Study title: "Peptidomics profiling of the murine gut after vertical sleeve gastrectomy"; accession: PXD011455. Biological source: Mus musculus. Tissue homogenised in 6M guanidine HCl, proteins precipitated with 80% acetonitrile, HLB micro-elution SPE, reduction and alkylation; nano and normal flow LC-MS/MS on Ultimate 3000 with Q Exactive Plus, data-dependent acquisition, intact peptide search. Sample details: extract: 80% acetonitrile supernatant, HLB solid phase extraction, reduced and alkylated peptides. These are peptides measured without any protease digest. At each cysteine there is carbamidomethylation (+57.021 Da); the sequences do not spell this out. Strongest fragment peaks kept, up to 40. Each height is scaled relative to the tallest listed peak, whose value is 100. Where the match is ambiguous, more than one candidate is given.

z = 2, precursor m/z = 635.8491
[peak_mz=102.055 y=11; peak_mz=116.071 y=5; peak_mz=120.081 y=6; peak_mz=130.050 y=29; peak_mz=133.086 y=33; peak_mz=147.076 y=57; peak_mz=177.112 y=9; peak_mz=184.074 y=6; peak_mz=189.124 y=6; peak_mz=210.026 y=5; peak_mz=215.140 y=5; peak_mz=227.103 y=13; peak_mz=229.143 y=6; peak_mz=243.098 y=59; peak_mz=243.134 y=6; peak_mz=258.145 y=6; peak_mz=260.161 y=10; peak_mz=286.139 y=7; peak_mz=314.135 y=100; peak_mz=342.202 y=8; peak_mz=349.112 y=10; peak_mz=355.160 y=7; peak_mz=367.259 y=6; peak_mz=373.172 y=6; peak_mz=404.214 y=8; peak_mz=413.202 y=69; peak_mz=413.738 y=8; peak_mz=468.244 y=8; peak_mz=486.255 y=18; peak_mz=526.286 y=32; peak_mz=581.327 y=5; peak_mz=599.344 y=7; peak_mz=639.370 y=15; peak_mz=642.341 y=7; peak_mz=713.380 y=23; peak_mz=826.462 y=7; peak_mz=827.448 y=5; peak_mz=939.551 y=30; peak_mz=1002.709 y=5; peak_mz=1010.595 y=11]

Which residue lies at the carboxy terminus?
Glutamine [Q].

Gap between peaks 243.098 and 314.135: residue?
Taking the difference yields 71.037, in agreement with alanine (A), residue mass 71.037.

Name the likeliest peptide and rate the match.
[Acetyl]-AEAVLIDLSGLQ
Probability correct: 99%
Also possible: none

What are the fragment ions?
102.055 [immonium E], 130.050 [y1-NH3+], 147.076 [y1+], 243.098 [b2+], 243.134 [y2-NH3+], 258.145 [LSG internal], 260.161 [y2+], 286.139 [a3+], 314.135 [b3+], 342.202 [LID internal], 373.172 [DLSG internal], 404.214 [y4+], 413.202 [b4+], 526.286 [b5+], 639.370 [b6+], 939.551 [y9-H2O+], 1010.595 [y10-H2O+]

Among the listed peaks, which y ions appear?
y1, y2 and y4.

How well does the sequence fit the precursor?
From the calculated m/z, 635.8481, an error of +1.6 ppm follows.